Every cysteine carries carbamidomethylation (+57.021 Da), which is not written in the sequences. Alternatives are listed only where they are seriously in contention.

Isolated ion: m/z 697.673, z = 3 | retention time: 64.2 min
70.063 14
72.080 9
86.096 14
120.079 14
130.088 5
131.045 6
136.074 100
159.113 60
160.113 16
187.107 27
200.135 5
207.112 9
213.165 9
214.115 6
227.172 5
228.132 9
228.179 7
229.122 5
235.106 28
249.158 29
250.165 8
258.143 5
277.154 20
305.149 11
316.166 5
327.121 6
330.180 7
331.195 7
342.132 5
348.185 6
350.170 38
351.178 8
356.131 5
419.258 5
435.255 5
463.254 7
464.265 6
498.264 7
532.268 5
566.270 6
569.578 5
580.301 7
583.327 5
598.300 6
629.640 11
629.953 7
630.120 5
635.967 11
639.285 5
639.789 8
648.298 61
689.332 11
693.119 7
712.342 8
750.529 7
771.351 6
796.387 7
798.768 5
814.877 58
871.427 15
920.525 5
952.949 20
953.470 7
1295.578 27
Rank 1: SVYLSFVPDEEIGGHGGAEK - 0.90
Modifications: none
Elemental formula: C93H139N23O32
Intensity explained: 71%
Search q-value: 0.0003
Precursor neutral mass: 2089.997 Da
Interpreted peaks:
70.063 14 Imm-P
72.080 9 Imm-V
86.096 14 Imm-L/I
120.079 14 Imm-F
130.088 5 y1-17
131.045 6 n/a
136.074 100 Imm-Y
159.113 60 a2
160.113 16 n/a
187.107 27 b2
200.135 5 n/a
207.112 9 int SF-28
213.165 9 n/a
214.115 6 n/a
227.172 5 n/a
228.132 9 int IGG
228.179 7 n/a
229.122 5 n/a
235.106 28 int SF
249.158 29 int YL-28
250.165 8 n/a
258.143 5 y2-18
277.154 20 int YL
305.149 11 n/a
316.166 5 n/a
327.121 6 n/a
330.180 7 n/a
331.195 7 n/a
342.132 5 n/a
348.185 6 n/a
350.170 38 b3
351.178 8 n/a
356.131 5 n/a
419.258 5 n/a
435.255 5 a4
463.254 7 b4
464.265 6 n/a
498.264 7 n/a
532.268 5 b5-18
566.270 6 n/a
569.578 5 n/a
580.301 7 n/a
583.327 5 n/a
598.300 6 y6
629.640 11 n/a
629.953 7 n/a
630.120 5 n/a
635.967 11 n/a
639.285 5 y13-18^2+
639.789 8 y13-17^2+
648.298 61 y13^2+
689.332 11 n/a
693.119 7 n/a
712.342 8 y8
750.529 7 n/a
771.351 6 y15^2+
796.387 7 n/a
798.768 5 n/a
814.877 58 y16^2+
871.427 15 y17^2+
920.525 5 n/a
952.949 20 y18^2+
953.470 7 n/a
1295.578 27 y13

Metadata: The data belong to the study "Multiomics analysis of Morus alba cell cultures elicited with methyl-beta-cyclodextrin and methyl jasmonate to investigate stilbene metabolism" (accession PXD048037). The sample material stems from Morus alba. Sample conditions: material: suspension culture cells; extract: total protein, phenol extraction, tryptic digest. The peptides come from proteins digested with trypsin. The instrument was 6550 iFunnel Q-TOF LC/MS, and the fragmentation method was CID.